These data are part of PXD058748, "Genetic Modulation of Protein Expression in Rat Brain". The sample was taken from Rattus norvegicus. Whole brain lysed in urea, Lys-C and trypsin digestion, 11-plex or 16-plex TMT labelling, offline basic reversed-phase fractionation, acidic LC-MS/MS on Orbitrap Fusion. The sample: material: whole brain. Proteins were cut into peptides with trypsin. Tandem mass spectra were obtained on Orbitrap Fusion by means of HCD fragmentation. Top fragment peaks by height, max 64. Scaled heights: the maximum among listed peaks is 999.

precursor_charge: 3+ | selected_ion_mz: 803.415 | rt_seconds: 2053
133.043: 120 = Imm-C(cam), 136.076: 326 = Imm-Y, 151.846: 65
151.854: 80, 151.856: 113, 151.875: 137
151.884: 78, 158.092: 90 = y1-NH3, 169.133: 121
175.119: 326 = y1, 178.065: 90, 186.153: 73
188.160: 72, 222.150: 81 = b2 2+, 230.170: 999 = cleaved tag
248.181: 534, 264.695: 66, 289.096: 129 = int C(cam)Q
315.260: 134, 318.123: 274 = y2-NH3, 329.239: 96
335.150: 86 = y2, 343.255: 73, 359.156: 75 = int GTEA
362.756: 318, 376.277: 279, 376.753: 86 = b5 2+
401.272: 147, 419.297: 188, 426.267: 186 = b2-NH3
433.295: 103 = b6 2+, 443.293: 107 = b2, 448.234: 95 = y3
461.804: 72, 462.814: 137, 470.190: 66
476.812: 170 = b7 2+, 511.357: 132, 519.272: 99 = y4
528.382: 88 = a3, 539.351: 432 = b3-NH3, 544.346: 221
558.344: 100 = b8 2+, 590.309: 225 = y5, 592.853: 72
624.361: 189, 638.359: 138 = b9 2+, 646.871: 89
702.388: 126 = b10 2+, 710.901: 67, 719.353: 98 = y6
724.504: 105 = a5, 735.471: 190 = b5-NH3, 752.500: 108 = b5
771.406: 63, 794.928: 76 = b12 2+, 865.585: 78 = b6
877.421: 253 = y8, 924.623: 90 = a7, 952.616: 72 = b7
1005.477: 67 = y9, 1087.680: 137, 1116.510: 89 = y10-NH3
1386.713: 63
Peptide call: (tmt)-GRLPVLSYC(cam)QQGTEAAIC(cam)R 99%
Formula: C99[13C]4H171N30[15N]O31S2
Backbone bonds with an ion: 15 of 18